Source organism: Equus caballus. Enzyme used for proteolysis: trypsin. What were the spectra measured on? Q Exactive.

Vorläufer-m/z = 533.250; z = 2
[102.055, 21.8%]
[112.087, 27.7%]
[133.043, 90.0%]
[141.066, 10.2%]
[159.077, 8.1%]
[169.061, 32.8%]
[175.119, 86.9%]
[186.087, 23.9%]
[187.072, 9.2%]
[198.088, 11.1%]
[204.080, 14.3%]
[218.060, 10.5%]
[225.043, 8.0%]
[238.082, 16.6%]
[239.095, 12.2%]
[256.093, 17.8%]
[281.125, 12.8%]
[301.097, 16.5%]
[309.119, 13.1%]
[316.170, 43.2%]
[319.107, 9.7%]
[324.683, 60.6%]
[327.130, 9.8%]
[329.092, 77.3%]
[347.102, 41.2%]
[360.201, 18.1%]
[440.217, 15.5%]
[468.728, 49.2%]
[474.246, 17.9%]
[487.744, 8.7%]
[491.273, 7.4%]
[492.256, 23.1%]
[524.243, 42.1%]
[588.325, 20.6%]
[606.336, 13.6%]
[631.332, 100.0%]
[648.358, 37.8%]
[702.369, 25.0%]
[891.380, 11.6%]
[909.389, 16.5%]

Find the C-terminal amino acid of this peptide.
R = arginine.

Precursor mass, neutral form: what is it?
1064.485 Da, i.e. (m/z − 1.00728) × 2.

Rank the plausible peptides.
EGC[Carbamidomethyl]APGYRR [99%]

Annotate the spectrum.
y5-NH3 631.332 | immonium C(cam) 133.043 | y1 175.119 | b3-H2O 329.092 | y5^2 324.683 | y8^2 468.728 | y5-NH3^2 316.170 | prec-H2O^2 524.243 | b3 347.102 | y5 648.358 | b2-H2O 169.061 | immonium R-NH3 112.087 | y6-NH3 702.369 | a1 102.055 | y6^2 360.201 | PGYR internal 474.246 | y7^2 440.217 | b8 891.380 | GC[Carbamidomethyl] internal 218.060 | a3 319.107 | b2 187.072 | a2 159.077

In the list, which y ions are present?
y1, y5, y6, y7 and y8.

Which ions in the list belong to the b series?
b2, b3 and b8.

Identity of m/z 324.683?
m/z 324.683 is due to y5^2, that is, the last 5 residues (PGYRR), charge 2+.

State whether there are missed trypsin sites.
1, on the C-terminal side of R8.